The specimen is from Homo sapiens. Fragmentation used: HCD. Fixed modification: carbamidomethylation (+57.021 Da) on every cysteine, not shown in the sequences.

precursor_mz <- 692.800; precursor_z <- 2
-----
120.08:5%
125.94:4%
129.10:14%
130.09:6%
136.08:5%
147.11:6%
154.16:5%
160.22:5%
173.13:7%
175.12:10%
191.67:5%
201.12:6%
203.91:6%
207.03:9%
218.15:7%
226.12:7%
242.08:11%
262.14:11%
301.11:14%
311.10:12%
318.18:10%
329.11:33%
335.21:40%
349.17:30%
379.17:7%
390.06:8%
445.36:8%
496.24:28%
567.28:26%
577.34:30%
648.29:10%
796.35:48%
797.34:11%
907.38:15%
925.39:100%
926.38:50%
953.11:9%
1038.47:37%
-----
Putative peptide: N[Deamidated]GSSLENDAFSDK
Assignment confidence: 0.99
Alternatives: none
PTMs: deamidation on N1
Calculated monoisotopic mass: 1383.5790 Da
Matched intensity: 61%
From protein: Oxysterol-binding protein-related protein 5 (OSBPL5, Q9H0X9)
Residues: 291-303
Precursor neutral mass: 1383.585 Da
Residues the ladder does not order: N1-S4, N7-D8
Peaks accounted for:
-----
120.08:5% [F immonium]
125.94:4% [?]
129.10:14% [y1-18]
130.09:6% [y1-17]
136.08:5% [?]
147.11:6% [y1]
154.16:5% [?]
160.22:5% [?]
173.13:7% [SL-28 internal]
175.12:10% [?]
191.67:5% [?]
201.12:6% [SL internal]
203.91:6% [?]
207.03:9% [?]
218.15:7% [?]
226.12:7% [?]
242.08:11% [b3-18]
262.14:11% [y2]
301.11:14% [NDA internal]
311.10:12% [?]
318.18:10% [?]
329.11:33% [b4-18]
335.21:40% [?]
349.17:30% [y3]
379.17:7% [?]
390.06:8% [?]
445.36:8% [?]
496.24:28% [y4]
567.28:26% [y5]
577.34:30% [?]
648.29:10% [?]
796.35:48% [y7]
797.34:11% [?]
907.38:15% [y8-18]
925.39:100% [y8]
926.38:50% [?]
953.11:9% [?]
1038.47:37% [y9]
-----